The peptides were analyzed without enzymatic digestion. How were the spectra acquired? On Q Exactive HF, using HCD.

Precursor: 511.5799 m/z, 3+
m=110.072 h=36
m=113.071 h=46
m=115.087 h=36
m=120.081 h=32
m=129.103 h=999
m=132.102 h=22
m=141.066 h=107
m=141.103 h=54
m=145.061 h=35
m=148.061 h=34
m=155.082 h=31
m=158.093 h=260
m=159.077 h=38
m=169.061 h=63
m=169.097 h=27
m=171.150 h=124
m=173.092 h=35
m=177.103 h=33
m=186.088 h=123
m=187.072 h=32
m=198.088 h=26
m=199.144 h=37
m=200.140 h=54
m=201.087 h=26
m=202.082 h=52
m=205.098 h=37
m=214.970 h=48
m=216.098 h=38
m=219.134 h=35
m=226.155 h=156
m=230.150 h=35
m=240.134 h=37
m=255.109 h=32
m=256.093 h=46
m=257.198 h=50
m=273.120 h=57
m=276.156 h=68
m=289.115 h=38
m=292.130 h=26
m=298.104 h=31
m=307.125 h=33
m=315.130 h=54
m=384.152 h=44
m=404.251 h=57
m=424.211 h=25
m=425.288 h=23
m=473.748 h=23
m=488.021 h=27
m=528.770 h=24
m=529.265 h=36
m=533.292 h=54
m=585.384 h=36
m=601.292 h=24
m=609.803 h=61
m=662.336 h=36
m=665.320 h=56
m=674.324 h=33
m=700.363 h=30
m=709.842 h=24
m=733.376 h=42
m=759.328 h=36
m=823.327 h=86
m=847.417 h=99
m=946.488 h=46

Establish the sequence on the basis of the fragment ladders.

The precursor sits at m/z 511.5799 with charge 3+, so the neutral mass is 1531.718 Da.

y series, C-terminal end first, starting from the mass of water plus a proton (19.018):
y1 148.061: +129.043 = E
y2 276.156: +128.095 = K
y3 404.251: +128.095 = K
y4 533.292: +129.041 = E
y5 662.336: +129.044 = E
y6 733.376: +71.040 = A
y7 847.417: +114.041 = N
y8 946.488: +99.071 = V
Last y ion to MH+: 586.24 = residues left unassigned

b ladder (N-terminus first), start = proton (1.007):
b2 186.088: +185.081 = tentatively A + N, or G + Q, order unknown
b3 315.130: +129.042 = E

From b 315.130, y 946.488 and the neutral mass: 272.11 = residues left unassigned

Result: <185.081>E<272.11>VNAEEKKE, incomplete where a mass is shown.

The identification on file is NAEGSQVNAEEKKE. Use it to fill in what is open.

185.081 = NA (calculated 185.080)
272.11 = GSQ (calculated 272.112)
The peptide's calculated mass is 1531.711 Da.

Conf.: secure, 99%
Annotation: 148.061 -> y1 | 276.156 -> y2 | 404.251 -> y3 | 533.292 -> y4 | 662.336 -> y5 | 733.376 -> y6 | 847.417 -> y7 | 424.211 -> y7^2 | 946.488 -> y8 | 473.748 -> y8^2 | 609.803 -> y11^2 | 674.324 -> y12^2 | 709.842 -> y13^2 | 186.088 -> b2 | 315.130 -> b3 | 528.770 -> y9-18^2 | 529.265 -> y9-17^2 | 601.292 -> y11-17^2 | 665.320 -> y12-18^2 | 169.061 -> b2-17 | 298.104 -> b3-17 | 158.093 -> a2 | 255.109 -> int GSQ-18 | 273.120 -> int GSQ